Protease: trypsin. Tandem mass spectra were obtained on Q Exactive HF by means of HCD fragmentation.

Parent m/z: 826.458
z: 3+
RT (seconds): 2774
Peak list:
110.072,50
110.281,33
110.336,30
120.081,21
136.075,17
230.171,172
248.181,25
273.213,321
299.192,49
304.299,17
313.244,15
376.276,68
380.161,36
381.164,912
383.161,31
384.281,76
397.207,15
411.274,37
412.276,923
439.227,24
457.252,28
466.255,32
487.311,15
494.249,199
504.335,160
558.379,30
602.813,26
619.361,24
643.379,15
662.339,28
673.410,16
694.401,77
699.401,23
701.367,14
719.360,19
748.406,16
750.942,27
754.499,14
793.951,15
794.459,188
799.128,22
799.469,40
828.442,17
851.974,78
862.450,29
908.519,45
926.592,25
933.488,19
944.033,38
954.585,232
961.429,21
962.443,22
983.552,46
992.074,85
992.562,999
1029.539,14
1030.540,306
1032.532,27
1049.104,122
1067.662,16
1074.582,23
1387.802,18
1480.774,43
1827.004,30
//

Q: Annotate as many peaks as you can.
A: 376.276: y1 +K[TMT6plex] | 504.335: y2 +Q | 619.361: y3 +D | 748.406: y4 +E | 862.450: y5 +N | 933.488: y6 +A | 1030.540: y7 +P | 1387.802: y8 +K[TMT6plex] | 694.401: y8++ | 750.942: y9++ +L | 794.459: y10++ +S | 851.974: y11++ +D | 908.519: y12++ +L | 944.033: y13++ +A | 992.562: y14++ +P | 1049.104: y15++ +I | 381.164: b1 +[TMT6plex]-C[Trioxidation] | 494.249: b2 +I | 662.339: b4 +PA | 487.311: y2-NH3 | 983.552: y14-H2O++ | 466.255: a2 | 397.207: internal PALD | 558.379: internal SLK[TMT6plex] | 673.410: internal DSLK[TMT6plex] | 230.171: intact tag

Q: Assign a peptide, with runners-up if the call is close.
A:
1) [TMT6plex]-C[Trioxidation]IPALDSLK[TMT6plex]PANEDQK[TMT6plex]	0.90

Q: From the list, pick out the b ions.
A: b1, b2 and b4.

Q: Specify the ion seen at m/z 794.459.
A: The peak at m/z 794.459 is the ion y10++, which here means the last 10 residues (SLKPANEDQK), charge 2+.

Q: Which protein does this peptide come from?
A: 60 kDa heat shock protein, mitochondrial (Hspd1, P63039), residues 447 to 462.

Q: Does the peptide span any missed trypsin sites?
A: No missed cleavages.